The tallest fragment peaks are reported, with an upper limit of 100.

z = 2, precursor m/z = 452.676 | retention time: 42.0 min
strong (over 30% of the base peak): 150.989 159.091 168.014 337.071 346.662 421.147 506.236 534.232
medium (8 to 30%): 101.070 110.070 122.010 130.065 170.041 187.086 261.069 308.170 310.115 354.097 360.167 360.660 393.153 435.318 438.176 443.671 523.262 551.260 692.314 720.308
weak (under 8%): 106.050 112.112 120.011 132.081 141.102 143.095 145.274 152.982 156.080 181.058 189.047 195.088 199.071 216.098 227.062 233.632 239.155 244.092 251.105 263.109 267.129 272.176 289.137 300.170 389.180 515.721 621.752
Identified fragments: imm(W) (159.091) | b4-NH3 (421.147) | b5-NH3 (534.232) | y1 (168.014) | b5 (551.260) | b6-NH3++ (360.660) | b6-H2O++ (360.167) | b4 (438.176) | y2 (354.097) | a1 (101.070) | internal DGH (310.115) | a5 (523.262) | p-H2O++ (443.671) | b6-NH3 (720.308) | internal GHL (308.170) | imm(H) (110.070) | b5-H2O++ (267.129) | internal GH (195.088) | internal LW (300.170) | internal LW-CO (272.176) | b2-NH3 (227.062) | a2 (216.098) | b2 (244.092)
Sequence: QDGHLWC(mmts) [85%]
Formula: C38H53N11O11S2
Theoretical neutral mass: 903.3367 Da
Matched intensity: 53%
Protein's organism: Homo sapiens

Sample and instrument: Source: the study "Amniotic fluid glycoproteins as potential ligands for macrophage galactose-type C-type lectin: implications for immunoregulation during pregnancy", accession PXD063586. Sample origin: Homo sapiens. The study tests whether human amniotic fluid glycoproteins bind the macrophage galactose-type C-type lectin (MGL, CLEC10A), a possible immunoregulatory route during pregnancy. Amniotic fluid proteins were isolated by MGL pull-down and by the GalNAc-binding lectins WFL and VVL, and identified by LC-MS/MS. MGL-isolated proteins were also separated by gel into fractions. Sample details: material: amniotic fluid. Proteolysis: trypsin. The spectra were recorded on Orbitrap Exploris 480.